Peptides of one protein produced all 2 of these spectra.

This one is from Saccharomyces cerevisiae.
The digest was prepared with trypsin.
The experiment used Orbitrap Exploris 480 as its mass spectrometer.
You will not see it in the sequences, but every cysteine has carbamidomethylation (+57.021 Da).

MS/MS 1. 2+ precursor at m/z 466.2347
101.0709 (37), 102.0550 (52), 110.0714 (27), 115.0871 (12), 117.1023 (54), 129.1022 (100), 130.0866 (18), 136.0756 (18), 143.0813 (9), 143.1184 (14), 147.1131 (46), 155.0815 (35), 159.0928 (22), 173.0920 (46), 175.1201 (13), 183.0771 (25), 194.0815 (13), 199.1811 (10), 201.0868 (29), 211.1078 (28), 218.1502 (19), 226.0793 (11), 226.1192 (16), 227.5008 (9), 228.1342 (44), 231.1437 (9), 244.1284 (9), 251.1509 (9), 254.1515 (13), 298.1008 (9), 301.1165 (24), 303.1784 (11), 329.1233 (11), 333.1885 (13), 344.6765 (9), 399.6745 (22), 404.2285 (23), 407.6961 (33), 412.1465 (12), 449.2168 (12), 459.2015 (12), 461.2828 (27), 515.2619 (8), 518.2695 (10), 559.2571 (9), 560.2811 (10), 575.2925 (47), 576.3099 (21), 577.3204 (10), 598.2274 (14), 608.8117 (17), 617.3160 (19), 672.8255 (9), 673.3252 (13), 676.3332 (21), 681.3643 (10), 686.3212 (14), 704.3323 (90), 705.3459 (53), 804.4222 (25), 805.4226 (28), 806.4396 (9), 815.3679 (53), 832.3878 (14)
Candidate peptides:
* VQEGNWAK	99%
Fragment matches: imm(Q) at 101.0709; imm(E) at 102.0550; y1-18 at 129.1022; y1-17 at 130.0866; y1 at 147.1131; imm(W) at 159.0928; b2-17 at 211.1078; y2 at 218.1502; b2 at 228.1342; int EGN at 301.1165; y3 at 404.2285; y7-18^2 at 407.6961; y4 at 518.2695; y5 at 575.2925; y6-18 at 686.3212; y6 at 704.3323; y7-17 at 815.3679; y7 at 832.3878

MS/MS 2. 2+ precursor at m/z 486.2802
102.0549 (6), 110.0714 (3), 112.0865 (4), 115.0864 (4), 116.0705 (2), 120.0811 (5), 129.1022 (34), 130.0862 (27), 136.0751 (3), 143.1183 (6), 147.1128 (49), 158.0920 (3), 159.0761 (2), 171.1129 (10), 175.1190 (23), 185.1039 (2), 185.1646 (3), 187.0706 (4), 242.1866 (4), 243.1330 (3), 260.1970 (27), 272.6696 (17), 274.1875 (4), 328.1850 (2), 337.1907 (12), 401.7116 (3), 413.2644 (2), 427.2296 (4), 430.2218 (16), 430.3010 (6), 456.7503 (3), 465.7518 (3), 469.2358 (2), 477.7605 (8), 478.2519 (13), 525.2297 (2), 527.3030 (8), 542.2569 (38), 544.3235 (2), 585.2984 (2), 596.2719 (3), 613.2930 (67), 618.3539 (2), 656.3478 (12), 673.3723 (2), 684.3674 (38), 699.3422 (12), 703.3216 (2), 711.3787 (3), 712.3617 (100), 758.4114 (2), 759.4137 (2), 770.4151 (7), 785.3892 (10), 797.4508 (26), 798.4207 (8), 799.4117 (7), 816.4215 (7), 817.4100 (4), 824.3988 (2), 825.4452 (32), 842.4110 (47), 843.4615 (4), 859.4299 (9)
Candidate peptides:
* (fo)-RLEDAVLK	85%
Fragment matches: imm(E) at 102.0549; imm(R-17) at 112.0865; y1-18 at 129.1022; y1-17 at 130.0862; int AV-28 at 143.1183; y1 at 147.1128; int DA-28 at 159.0761; int AV at 171.1129; b1 at 185.1039; int DA at 187.0706; y2-18 at 242.1866; int LE at 243.1330; y2 at 260.1970; b3 at 427.2296; y4 at 430.3010; b4-17 at 525.2297; b4 at 542.2569; a5 at 585.2984; b5-17 at 596.2719; b5 at 613.2930; a6 at 684.3674; b6 at 712.3617; a7 at 797.4508; b7 at 825.4452

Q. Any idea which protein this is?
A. Mitochondrial inner membrane m-AAA protease component YTA12 (YTA12, P40341).

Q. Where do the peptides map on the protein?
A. RLEDAVLK (106-113), VQEGNWAK (286-293).

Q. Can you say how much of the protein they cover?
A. 16/825 residues (2%).